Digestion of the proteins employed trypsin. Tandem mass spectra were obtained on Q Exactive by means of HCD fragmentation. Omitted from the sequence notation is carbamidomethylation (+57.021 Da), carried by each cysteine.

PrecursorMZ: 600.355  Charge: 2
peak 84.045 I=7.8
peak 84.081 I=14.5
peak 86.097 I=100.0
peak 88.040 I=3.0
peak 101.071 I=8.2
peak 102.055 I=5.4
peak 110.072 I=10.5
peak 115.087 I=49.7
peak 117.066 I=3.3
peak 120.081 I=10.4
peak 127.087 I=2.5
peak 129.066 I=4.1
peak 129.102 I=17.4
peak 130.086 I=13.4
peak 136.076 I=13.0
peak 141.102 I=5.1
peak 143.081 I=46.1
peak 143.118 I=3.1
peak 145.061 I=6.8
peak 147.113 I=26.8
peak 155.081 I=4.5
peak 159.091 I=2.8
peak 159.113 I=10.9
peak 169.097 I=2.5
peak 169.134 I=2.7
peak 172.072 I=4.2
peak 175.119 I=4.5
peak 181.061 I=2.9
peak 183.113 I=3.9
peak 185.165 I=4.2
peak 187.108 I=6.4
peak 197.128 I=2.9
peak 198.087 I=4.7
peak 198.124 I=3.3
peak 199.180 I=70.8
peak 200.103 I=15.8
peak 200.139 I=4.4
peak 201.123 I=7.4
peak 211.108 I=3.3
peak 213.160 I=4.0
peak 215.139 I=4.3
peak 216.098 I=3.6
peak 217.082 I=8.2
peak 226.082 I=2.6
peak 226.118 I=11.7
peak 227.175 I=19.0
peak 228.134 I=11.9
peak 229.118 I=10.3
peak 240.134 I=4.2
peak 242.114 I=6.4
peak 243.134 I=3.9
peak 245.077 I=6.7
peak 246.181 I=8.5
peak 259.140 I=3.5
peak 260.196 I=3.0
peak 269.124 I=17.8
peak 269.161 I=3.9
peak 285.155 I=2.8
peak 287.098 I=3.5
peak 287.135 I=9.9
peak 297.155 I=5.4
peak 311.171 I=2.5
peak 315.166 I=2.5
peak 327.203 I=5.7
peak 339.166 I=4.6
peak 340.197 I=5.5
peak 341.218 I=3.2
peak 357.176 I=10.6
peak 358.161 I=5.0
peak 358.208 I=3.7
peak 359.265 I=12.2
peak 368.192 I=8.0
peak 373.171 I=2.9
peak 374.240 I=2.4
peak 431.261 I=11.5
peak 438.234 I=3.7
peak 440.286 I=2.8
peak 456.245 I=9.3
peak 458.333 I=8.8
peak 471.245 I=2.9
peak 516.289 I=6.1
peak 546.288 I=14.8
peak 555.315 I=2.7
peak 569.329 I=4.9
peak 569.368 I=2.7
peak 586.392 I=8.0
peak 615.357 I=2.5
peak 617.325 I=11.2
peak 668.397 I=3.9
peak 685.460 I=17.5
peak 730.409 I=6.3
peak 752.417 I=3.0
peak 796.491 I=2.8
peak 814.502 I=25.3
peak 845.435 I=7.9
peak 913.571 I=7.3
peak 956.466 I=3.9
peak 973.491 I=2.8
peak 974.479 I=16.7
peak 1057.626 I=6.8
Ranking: {"AAGSVEVQVLVK": 0.99}
Modified residues: none
Molecular formula: C53H94N14O17
Calculated mass: 1198.6921 Da
Matched intensity: 61%
Cleavages seen: 10 of 11
Precursor neutral mass: 1198.695 Da
Order taken from the database: none
Fragment assignments:
  86.10 immonium L/I
  115.09 a2
  143.08 b2
  147.11 y1
  814.50 y7
  269.12 b4-H2O
  685.46 y6
  129.10 y1-H2O
  200.10 b3
  84.08 immonium K-NH3
  130.09 y1-NH3
  359.27 y3
  228.13 VQ internal
  159.11 SV-CO internal
  357.18 EVQ internal
  229.12 VE internal
  287.14 b4
  456.25 VEVQ internal
  458.33 y4
  246.18 y2
  101.07 immonium Q
  586.39 y5
  368.19 b5-H2O
  84.05 immonium E-H2O
  201.12 VE-CO internal
  913.57 y8
  1057.63 y10
  145.06 GS internal
  187.11 SV internal
  327.20 VQV internal
  102.06 immonium E
  198.09 AGS-H2O internal
  339.17 EVQ-H2O internal
  200.14 VQ-CO internal
  185.17 VL-CO internal
  129.07 AG internal
  213.16 VL internal
  216.10 AGS internal
  259.14 a4
  211.11 VE-H2O internal
  117.07 GS-CO internal
  341.22 QVL internal
  373.17 GSVE internal
  796.49 y7-H2O
  440.29 VQVL internal
  569.37 y5-NH3
  169.10 SV-H2O internal
  315.17 AGSV internal
Probably mixed in: LIEDLANGNIK, charge 2, m/z 600.34; its peaks: b2 227.18, y2 260.20, y3 374.24, y4 431.26, b4 471.25, y9 973.49